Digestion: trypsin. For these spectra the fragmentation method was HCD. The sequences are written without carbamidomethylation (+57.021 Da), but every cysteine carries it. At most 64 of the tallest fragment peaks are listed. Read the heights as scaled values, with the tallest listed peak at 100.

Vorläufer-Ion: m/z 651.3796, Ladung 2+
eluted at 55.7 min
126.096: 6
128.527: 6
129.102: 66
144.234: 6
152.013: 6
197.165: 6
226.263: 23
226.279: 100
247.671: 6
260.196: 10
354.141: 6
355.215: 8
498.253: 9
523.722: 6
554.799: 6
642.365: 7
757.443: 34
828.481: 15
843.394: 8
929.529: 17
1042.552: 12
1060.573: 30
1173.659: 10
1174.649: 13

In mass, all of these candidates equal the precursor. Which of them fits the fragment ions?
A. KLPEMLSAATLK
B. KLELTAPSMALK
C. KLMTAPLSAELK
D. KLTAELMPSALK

Answer C: KLMTAPLSAELK.

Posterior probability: 99%
Fragment matches: {"y1-H2O": 129.102, "y2": 260.196, "b3-H2O": 355.215, "int(PLSAE)": 498.253, "b6": 642.365, "y7": 757.443, "y8": 828.481, "y9": 929.529, "b10": 1042.552, "y10": 1060.573, "y11": 1173.659}